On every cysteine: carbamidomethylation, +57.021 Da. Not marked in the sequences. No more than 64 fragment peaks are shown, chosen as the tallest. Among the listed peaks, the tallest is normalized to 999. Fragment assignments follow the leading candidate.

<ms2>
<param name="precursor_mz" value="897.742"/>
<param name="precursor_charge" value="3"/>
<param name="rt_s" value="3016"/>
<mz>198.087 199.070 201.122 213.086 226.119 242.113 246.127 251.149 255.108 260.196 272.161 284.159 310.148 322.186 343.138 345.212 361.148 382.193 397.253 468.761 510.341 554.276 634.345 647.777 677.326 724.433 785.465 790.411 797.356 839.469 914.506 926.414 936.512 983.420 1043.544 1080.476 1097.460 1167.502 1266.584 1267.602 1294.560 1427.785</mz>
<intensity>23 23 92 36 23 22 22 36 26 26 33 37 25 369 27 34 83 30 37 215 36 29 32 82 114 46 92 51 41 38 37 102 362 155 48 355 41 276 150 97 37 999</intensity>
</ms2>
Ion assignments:
ion	m/z
y2+ +FR	322.186
y9+	1080.476
y10+ +S	1167.502
y11+ +V	1266.584
b3+ +LMH	382.193
b5+ +TA	554.276
b8+ +AGD	797.356
b9+ +E	926.414
b10+ +G	983.420
b12+ +GG	1097.460
b14-H2O+	1294.560
b14-H2O++	647.777
int SPG	242.113
int VSP	284.159
int HTA	310.148
Sequence: LMHTAAGDEGGGQSLVSPGSCLEDFR
Confidence: 90%
Modified residues: only the fixed ones
Elemental formula: C111H175N33O41S2
Share of listed intensity explained: 39%
Bonds covered: 10 of 25
Source protein: Collagen alpha-2(IV) chain (COL4A2, P08572)
Neutral mass: 2690.204 Da
Cleavage: one end was not made by the enzyme
Stretches of unproven order: L1-H3, T4-A5, A6-D8, Q13-L15, P18-D24, F25-R26

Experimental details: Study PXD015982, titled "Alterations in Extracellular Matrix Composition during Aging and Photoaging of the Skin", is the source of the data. Sample species: Homo sapiens. Experimental condition: material: skin, hip. Proteolysis: trypsin. The mass spectrometer used for acquisition was LTQ Orbitrap Velos.